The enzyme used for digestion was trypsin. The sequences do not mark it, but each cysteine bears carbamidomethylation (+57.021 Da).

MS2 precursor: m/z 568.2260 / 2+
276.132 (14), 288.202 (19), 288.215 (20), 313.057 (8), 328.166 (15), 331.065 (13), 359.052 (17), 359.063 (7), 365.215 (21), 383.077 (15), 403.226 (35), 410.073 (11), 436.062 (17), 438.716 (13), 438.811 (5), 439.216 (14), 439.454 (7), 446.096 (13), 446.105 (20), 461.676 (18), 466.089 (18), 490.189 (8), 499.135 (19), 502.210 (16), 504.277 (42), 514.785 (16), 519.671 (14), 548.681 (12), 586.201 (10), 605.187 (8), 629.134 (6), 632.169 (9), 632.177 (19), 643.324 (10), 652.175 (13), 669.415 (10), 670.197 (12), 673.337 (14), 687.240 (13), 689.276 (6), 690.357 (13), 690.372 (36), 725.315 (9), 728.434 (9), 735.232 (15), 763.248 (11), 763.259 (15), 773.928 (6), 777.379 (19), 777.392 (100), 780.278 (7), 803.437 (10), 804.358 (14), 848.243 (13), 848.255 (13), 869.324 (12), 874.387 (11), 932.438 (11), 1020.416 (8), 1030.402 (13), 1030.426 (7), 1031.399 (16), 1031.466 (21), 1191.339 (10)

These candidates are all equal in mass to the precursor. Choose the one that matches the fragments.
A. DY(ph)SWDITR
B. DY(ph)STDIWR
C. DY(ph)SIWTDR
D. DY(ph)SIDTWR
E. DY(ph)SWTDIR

E, peptide DY(ph)SWTDIR.

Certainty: secure
Peak assignments: 288.202 [y2], 331.065 [a2], 359.063 [b2], 403.226 [y3], 446.096 [b3], 490.189 [int SWTD], 504.277 [y4], 632.177 [b4], 673.337 [y5-17], 690.357 [y5], 777.392 [y6], 848.255 [b6], 1020.416 [y7]